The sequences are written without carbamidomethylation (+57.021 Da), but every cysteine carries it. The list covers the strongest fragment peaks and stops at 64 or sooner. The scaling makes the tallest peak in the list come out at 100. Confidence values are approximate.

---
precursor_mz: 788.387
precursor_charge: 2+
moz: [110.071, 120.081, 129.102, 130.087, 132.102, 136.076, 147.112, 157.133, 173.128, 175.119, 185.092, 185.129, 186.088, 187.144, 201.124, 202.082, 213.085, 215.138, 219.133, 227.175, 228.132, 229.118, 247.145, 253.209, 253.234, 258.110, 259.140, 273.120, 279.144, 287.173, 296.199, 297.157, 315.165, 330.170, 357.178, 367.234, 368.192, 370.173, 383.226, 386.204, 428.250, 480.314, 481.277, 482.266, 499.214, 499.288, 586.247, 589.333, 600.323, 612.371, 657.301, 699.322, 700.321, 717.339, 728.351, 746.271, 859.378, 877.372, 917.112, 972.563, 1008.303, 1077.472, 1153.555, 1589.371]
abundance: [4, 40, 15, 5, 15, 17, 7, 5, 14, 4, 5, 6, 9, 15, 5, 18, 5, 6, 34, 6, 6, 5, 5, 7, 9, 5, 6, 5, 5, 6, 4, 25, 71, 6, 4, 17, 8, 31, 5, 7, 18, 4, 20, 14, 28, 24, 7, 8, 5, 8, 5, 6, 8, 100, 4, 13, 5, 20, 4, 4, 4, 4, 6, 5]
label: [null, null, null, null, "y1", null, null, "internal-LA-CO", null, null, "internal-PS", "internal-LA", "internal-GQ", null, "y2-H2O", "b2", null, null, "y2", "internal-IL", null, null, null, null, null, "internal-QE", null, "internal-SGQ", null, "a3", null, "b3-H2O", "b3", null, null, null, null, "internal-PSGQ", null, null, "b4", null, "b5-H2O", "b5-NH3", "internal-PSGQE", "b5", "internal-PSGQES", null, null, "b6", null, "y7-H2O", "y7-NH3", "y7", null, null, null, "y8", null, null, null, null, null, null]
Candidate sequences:
  NSILALSCPSGQESL: 0.99
Mods: only the fixed ones
Molecular formula: C65H110N18O25S
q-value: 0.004
From protein: Uncharacterized protein (NEMVEDRAFT_v1g247592, A7SV43)
Organism: Nematostella vectensis

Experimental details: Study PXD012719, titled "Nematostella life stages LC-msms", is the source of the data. Species sampled: Nematostella vectensis. Digest: trypsin. MS/MS acquired on Q Exactive. Where isotope peaks gave a fragment's charge, it was converted to its singly charged m/z.